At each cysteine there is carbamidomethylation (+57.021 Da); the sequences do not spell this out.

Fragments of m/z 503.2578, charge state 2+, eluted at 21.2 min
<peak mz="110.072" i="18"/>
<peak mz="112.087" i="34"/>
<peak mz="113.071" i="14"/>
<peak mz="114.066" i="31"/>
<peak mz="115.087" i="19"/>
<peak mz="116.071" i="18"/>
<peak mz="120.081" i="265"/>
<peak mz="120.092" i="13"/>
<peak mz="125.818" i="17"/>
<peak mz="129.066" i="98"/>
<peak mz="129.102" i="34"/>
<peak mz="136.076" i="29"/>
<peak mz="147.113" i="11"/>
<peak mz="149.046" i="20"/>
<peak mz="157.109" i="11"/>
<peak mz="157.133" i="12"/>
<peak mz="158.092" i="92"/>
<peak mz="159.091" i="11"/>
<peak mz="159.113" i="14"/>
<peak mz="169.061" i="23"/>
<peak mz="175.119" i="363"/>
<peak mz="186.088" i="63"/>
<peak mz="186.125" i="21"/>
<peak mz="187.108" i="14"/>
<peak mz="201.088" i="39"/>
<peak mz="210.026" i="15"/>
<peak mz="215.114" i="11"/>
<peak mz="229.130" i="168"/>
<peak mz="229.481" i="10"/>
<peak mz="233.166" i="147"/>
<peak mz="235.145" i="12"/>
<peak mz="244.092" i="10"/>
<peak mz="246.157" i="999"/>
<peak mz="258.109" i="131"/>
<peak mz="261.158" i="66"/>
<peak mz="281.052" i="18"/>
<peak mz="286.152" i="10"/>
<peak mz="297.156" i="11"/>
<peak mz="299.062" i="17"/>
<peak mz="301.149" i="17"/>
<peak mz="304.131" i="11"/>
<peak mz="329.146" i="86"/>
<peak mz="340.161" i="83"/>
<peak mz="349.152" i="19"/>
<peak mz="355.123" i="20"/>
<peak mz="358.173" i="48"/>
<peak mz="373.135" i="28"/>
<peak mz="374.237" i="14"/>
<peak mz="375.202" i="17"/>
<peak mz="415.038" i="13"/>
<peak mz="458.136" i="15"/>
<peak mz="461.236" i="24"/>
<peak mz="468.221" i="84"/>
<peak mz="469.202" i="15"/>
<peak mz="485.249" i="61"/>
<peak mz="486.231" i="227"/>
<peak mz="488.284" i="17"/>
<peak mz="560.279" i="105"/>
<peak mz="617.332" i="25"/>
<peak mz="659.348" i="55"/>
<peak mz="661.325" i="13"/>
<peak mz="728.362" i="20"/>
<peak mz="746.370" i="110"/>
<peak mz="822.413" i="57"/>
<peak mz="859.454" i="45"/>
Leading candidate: KMEENLNK 0.90
Monoisotopic mass: 1004.4961 Da
Error: +4.9 ppm
Explained intensity: 7%
Backbone bonds with an ion: 6 of 7
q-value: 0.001
Precursor neutral mass: 1004.501 Da
Order not fixed by the main ion series: K1-M2
Marked peaks: 129.102 y1-H2O | 147.113 y1 | 261.158 y2 | 374.237 y3 | 488.284 y4 | 617.332 y5 | 728.362 y6-H2O | 746.370 y6

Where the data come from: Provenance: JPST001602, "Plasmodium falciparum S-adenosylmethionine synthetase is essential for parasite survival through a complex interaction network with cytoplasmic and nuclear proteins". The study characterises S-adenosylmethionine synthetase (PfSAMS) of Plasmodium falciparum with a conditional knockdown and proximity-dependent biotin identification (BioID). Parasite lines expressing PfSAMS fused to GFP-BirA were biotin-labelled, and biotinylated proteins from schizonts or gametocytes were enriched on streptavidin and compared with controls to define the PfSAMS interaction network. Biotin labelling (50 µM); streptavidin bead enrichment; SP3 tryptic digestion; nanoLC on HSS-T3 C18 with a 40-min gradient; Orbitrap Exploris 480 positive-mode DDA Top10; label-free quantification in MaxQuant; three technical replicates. Digested with trypsin. Fragmentation | HCD.